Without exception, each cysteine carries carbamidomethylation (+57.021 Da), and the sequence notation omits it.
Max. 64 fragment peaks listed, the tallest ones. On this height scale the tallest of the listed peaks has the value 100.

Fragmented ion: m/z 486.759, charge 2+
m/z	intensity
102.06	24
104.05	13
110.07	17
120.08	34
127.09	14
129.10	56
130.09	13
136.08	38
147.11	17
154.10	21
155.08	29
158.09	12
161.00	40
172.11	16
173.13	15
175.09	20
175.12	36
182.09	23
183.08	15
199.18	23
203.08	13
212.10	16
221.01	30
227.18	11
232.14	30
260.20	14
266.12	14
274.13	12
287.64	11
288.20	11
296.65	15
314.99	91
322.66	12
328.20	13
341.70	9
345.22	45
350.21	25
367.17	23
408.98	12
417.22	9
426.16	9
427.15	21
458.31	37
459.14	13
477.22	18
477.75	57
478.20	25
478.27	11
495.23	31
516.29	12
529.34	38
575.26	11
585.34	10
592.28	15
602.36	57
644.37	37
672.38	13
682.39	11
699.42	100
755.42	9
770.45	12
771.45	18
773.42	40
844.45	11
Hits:
1. QAEDAILGR, 0.99
Mods: none; Chemical formula: C40H69N13O15; Monoisotopic mass: 971.5036 Da; Intensity explained: 31%; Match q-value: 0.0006; Neutral mass: 971.503 Da
Peak identities: y1 175.12, y2 232.14, y3 345.22, y4 458.31, y5 529.34, y6 644.37, y7 773.42, y8 844.45, y1-NH3 158.09, y3-NH3 328.20, b2-H2O 182.09, b2-NH3 183.08, b4-H2O 426.16, b4-NH3 427.15, a2 172.11, p-H2O^2 477.75, imm. E 102.06
Likely interfering peptide: QTHQPPAPNSLIR [z=3] - y2 288.20, b3 367.17, b4 495.23, b5 592.28, y5 602.36, y6 699.42, y7 770.45

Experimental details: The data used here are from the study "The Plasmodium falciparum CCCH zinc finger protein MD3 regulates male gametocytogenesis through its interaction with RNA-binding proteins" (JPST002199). The protease here was trypsin. The data were collected using HCD fragmentation.